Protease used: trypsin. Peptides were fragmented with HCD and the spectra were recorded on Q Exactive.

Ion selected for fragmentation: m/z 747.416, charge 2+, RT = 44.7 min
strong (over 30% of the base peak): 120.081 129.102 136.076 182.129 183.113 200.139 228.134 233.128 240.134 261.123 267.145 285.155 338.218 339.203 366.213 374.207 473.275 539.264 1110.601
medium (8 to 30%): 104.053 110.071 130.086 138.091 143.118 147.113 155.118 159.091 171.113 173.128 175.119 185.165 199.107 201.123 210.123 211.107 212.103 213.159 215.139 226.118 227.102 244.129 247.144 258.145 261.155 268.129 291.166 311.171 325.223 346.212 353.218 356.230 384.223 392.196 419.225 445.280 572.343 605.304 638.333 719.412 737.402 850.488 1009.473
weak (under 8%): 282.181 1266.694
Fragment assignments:
147.113  y_1
261.155  y_2
392.196  y_3
539.264  y_4
638.333  y_5
737.402  y_6
850.488  y_7
1110.601  y_9
1266.694  y_11
228.134  b_2
285.155  b_3
384.223  b_4
129.102  y_1-H2O
130.086  y_1-NH3
244.129  y_2-NH3
210.123  b_2-H2O
211.107  b_2-NH3
267.145  b_3-H2O
268.129  b_3-NH3
366.213  b_4-H2O
200.139  a_2
356.230  a_4
185.165  IV-CO internal
213.159  IV internal
233.128  PY-CO internal
247.144  VF internal
261.123  PY internal
346.212  VVF internal
353.218  VGVP internal
374.207  PYI internal
473.275  VPYI internal
572.343  PYIVV internal
719.412  PYIVVF internal
104.053  immonium M
120.081  immonium F
136.076  immonium Y
Interpretation: QVGVPYIVVFMNK, probability 99%
Mods: none
Chemical formula: C71H112N16O17S
Calculated mass: 1492.8112 Da
Bonds covered: 10 of 12
Neutral mass: 1492.817 Da
Order taken from the database: Q1-V2, P5-Y6